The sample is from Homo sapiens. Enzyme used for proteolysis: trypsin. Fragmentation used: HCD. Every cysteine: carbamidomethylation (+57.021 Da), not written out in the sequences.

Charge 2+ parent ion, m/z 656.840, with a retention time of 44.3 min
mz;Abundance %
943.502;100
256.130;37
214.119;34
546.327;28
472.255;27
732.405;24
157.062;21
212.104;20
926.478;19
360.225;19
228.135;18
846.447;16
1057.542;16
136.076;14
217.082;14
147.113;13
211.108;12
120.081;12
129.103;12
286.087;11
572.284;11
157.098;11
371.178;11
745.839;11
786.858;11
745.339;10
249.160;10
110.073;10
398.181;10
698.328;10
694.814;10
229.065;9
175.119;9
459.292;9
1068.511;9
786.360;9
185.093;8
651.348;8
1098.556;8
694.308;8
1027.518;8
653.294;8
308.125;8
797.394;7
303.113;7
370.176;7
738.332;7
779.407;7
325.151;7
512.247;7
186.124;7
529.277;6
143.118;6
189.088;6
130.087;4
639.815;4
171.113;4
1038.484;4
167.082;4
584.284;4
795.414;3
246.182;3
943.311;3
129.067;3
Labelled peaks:
  129.07 a(1)
  129.10 y(1)-H2O
  130.09 y(1)-NH3
  147.11 y(1)
  157.06 b(1)
  186.12 internal-VN-CO
  212.10 internal-NP
  214.12 internal-VN
  228.14 a(2)
  246.18 y(2)
  256.13 b(2)
  360.23 y(3)
  370.18 b(3)
  398.18 internal-PNW
  459.29 y(4)
  472.26 y(8)++
  529.28 y(9)++
  546.33 y(5)
  584.28 internal-PNWSV
  698.33 internal-PNWSVN
  732.41 y(6)
  846.45 y(7)
  926.48 y(8)-NH3
  943.50 y(8)
  1057.54 y(9)
Match: (ac)-NVNPNWSVNVK
Match confidence: 0.99
Modified residues: acetylation on the N-terminus
Elemental formula: C58H89N17O18
Precursor neutral mass: 1311.665 Da
Stretches of unproven order: none